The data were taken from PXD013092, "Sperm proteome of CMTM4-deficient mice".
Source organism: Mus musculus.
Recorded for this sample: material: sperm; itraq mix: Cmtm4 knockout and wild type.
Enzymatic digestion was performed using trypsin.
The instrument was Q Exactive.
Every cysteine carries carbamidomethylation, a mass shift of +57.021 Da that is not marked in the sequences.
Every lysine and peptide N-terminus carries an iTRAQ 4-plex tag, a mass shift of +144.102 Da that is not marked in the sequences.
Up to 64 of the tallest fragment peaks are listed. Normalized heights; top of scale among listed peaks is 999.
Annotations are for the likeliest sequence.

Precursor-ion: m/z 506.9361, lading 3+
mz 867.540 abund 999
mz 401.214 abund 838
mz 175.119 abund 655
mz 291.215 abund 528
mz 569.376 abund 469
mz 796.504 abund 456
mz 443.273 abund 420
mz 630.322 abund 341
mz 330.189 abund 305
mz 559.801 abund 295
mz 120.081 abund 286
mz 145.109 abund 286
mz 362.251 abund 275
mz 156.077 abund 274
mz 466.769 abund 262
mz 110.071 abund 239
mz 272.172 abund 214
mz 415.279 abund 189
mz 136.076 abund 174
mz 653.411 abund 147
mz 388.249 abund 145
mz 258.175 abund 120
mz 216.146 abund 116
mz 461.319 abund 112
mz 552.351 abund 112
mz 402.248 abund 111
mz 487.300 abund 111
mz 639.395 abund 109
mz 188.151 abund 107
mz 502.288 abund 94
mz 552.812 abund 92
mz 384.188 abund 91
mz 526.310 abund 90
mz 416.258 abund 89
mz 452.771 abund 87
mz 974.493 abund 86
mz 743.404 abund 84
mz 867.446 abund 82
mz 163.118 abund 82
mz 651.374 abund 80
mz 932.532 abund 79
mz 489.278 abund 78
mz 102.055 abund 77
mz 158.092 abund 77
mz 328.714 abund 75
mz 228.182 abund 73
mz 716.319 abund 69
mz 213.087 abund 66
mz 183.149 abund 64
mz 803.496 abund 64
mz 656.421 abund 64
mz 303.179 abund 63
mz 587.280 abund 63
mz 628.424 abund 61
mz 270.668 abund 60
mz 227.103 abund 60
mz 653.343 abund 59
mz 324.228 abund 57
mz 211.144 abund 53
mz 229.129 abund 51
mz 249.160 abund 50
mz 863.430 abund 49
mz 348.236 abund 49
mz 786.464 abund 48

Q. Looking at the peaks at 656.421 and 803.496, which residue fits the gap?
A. It works out to 147.075, which fits phenylalanine (F) (residue mass 147.068).

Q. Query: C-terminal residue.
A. Residue: arginine (R).

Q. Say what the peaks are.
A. 175.119 y1 +R; 401.214 y3 +PE; 587.280 y5 +AD; 716.319 y6 +E; 272.172 b3²⁺ +LRE; 656.421 b4 +L; 328.714 b4²⁺; 803.496 b5 +F; 402.248 b5²⁺; 932.532 b6 +E; 466.769 b6²⁺; 502.288 b7²⁺ +A; 559.801 b8²⁺ +D; 158.092 y1-NH3; 384.188 y3-NH3; 526.310 b3-NH3; 639.395 b4-NH3; 786.464 b5-NH3; 628.424 a4; 102.055 E immonium; 120.081 F immonium; 145.109 cleaved tag

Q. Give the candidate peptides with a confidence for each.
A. LRELFEADPER, near certain

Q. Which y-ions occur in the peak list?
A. y1, y3, y5 and y6.